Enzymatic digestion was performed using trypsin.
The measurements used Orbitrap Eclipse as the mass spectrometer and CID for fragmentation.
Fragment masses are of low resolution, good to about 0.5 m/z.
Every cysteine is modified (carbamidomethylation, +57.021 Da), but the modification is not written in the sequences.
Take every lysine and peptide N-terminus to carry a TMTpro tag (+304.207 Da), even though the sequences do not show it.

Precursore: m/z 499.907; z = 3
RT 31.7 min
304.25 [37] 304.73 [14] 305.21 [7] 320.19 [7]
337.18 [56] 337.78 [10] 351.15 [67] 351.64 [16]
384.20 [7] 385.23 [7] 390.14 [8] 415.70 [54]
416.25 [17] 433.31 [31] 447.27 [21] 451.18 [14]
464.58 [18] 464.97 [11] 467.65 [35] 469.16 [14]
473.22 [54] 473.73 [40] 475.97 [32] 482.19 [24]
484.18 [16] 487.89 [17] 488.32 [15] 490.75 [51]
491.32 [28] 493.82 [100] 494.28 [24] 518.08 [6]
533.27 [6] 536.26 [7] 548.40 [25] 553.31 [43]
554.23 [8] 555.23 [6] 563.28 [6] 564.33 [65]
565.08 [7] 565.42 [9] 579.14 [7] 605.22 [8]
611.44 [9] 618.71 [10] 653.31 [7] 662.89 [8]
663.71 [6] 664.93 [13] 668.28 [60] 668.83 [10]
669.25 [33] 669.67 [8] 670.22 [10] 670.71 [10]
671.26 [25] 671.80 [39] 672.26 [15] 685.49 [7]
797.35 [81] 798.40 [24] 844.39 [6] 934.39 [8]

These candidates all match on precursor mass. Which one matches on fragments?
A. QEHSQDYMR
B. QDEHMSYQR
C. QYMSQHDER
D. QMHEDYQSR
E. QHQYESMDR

Select D (QMHEDYQSR). Matched b and y ions: 3 for A, 6 for B, 3 for C, 14 for D and 4 for E.

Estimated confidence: 99%
Identified fragments: parent-H2O+++ at 493.82, y6+ at 797.35, b3++ at 351.15, b2+ at 564.33, y5+ at 668.28, b5++ at 473.22, b4++ at 415.70, y4+ at 553.31, y7++ at 467.65, b1+ at 433.31, y6+ iso1 at 798.40, b7++ at 618.71, y7+ at 934.39, y4+ iso1 at 554.23, b8-H2O++ at 653.31, y8++ at 533.27